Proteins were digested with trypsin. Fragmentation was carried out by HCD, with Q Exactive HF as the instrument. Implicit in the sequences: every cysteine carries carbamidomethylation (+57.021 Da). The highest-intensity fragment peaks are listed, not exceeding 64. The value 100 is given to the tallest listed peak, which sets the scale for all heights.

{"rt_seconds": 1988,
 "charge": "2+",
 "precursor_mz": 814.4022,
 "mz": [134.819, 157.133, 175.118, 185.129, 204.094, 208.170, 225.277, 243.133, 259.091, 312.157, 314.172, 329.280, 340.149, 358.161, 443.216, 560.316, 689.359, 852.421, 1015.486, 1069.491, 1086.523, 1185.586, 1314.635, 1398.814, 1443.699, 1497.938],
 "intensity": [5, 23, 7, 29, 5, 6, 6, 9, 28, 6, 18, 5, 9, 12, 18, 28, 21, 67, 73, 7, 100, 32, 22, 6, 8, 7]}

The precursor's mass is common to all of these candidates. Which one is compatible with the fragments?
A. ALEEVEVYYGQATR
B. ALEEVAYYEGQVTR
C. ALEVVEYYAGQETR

The peptide is ALEEVAYYEGQVTR (B). b and y ions that find a matching peak: 8 for A, 11 for B and 5 for C.

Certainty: firm
Matched peaks: 157.13 a2, 175.12 y1, 185.13 b2, 243.13 int LE, 259.09 int EE, 314.17 b3, 340.15 int EEV-H2O, 358.16 int EEV, 443.22 b4, 560.32 y5, 689.36 y6, 852.42 y7, 1015.49 y8, 1069.49 y9-NH3, 1086.52 y9, 1185.59 y10, 1314.64 y11